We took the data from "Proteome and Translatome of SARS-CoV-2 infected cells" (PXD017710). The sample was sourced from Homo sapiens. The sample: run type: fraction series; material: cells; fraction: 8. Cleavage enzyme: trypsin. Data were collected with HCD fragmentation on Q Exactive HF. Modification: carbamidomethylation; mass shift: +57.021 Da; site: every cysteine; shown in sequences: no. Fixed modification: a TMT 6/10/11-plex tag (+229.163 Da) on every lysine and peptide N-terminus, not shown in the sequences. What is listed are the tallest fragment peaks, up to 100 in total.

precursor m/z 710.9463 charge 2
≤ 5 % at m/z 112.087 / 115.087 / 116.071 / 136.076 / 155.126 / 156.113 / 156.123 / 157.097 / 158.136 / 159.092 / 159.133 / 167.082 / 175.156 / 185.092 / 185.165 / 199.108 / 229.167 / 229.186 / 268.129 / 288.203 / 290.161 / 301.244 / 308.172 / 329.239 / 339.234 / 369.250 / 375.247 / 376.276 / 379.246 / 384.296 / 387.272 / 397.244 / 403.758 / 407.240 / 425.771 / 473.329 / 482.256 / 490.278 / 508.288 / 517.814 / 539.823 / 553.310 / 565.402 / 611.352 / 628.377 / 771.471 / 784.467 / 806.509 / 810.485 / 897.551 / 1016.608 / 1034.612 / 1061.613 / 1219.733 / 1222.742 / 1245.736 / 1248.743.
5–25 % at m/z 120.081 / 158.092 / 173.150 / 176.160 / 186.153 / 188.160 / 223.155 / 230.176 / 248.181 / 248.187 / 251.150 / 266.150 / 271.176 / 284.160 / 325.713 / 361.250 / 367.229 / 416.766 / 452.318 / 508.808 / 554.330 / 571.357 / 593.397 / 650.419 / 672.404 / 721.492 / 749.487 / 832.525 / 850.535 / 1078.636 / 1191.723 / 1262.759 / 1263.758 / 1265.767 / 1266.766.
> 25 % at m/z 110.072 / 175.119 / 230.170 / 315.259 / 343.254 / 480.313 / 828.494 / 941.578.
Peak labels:
- y1, 175.119
- y2, 288.203
- y3, 387.272
- y5, 571.357
- y6, 672.404
- y7, 771.471
- y8, 828.494
- y9, 941.578
- y10, 1078.636
- y10^2, 539.823
- b1, 343.254
- b2, 480.313
- b3, 593.397
- b4, 650.419
- b5, 749.487
- b5^2, 375.247
- b6, 850.535
- b6^2, 425.771
- b8, 1034.612
- b8^2, 517.814
- y1-NH3, 158.092
- y2-NH3, 271.176
- y5-NH3, 554.330
- y8-H2O, 810.485
- y10-NH3, 1061.613
- b6-H2O, 832.525
- b6-H2O^2, 416.766
- b8-H2O, 1016.608
- b8-H2O^2, 508.808
- a1, 315.259
- a2, 452.318
- a3, 565.402
- a5, 721.492
- int(GV), 157.097
- int(PS-H2O), 167.082
- int(PS), 185.092
- int(TP), 199.108
- int(HL-CO), 223.155
- int(HL), 251.150
- int(PSV-H2O), 266.150
- int(PSV), 284.160
- int(HLG), 308.172
- int(PSVI), 397.244
- int(HLGV), 407.240
- immonium H, 110.072
- immonium R-NH3, 112.087
- intact tag, 230.170
Proposed sequence: LHLGVTPSVIR (confidence 0.99)
Monoisotopic mass: 1419.8765 Da
Error: +1.1 ppm
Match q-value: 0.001
From protein: Tripeptidyl-peptidase 1 (TPP1, O14773)
Location: 196-206
Organism: Homo sapiens
Precursor neutral mass: 1419.878 Da
Cleavage: one end was not made by the enzyme
Order not shown by the fragments: P7-S8